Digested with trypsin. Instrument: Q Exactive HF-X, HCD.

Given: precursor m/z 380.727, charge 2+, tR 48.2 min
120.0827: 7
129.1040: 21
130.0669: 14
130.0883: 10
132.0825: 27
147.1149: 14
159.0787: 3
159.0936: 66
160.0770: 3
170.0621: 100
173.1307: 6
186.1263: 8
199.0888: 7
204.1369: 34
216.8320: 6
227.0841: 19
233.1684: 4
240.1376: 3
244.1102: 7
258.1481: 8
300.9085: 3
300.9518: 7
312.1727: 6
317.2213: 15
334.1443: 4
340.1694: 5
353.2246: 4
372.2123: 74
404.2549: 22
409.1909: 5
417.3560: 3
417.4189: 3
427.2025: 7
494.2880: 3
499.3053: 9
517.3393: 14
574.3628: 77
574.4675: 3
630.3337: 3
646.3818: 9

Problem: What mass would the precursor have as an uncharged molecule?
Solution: That works out to 759.439 Da: (m/z − 1.00728) × 2.

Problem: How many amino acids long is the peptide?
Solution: 7 residues in total.

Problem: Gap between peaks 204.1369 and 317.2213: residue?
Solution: The peaks are 113.0844 apart, matching leucine or isoleucine (L/I) with residue mass 113.0841.

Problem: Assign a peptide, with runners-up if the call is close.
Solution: WGLSLGK [0.99]

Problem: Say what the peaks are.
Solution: 129.1040: y1-H2O | 130.0883: y1-NH3 | 147.1149: y1 | 159.0936: Imm-W | 186.1263: y2-H2O | 204.1369: y2 | 240.1376: int GLS-H2O | 244.1102: b2 | 258.1481: int GLS | 317.2213: y3 | 372.2123: prec-NH3^2+ | 404.2549: y4 | 517.3393: y5 | 574.3628: y6

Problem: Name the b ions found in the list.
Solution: b2.

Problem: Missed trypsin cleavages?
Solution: Zero.

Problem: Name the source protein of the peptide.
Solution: Peptidoglycan bridge formation glycyltransferase FemA/FemB family protein (KII88_08975, A0AB35G1I1, Leuconostoc gelidum), residues 285 to 291; number of other genes with the same peptide: 2.

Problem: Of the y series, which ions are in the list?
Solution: y1, y2, y3, y4, y5 and y6.